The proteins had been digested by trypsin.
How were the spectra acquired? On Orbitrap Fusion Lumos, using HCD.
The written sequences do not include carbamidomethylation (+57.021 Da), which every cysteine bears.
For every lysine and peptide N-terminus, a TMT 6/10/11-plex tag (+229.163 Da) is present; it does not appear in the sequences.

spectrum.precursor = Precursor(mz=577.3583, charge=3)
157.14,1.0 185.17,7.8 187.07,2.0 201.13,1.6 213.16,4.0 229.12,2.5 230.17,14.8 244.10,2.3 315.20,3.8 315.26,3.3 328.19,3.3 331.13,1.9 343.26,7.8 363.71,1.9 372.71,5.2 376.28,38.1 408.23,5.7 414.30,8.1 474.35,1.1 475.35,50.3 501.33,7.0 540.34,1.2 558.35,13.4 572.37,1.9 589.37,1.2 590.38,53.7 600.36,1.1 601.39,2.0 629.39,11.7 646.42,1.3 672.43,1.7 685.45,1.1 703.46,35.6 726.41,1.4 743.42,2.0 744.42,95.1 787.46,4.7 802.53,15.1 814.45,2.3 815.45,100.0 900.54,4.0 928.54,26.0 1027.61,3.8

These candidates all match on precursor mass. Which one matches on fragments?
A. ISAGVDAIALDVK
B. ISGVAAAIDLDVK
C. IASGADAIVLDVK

IASGADAIVLDVK, labeled C.

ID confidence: high
Marked peaks:
m/z 376.28: y1
m/z 475.35: y2
m/z 590.38: y3
m/z 703.46: y4
m/z 802.53: y5
m/z 343.26: b1
m/z 414.30: b2
m/z 501.33: b3
m/z 558.35: b4
m/z 629.39: b5
m/z 744.42: b6
m/z 815.45: b7
m/z 928.54: b8
m/z 1027.61: b9
m/z 572.37: y3-18
m/z 685.45: y4-18
m/z 540.34: b4-18
m/z 726.41: b6-18
m/z 315.26: a1
m/z 601.39: a5
m/z 787.46: a7
m/z 900.54: a8
m/z 185.17: internal IV-28
m/z 187.07: internal AD
m/z 201.13: internal LD-28
m/z 213.16: internal IV
m/z 229.12: internal LD
m/z 244.10: internal GAD
m/z 328.19: internal VLD
m/z 331.13: internal SGAD
m/z 230.17: cleaved tag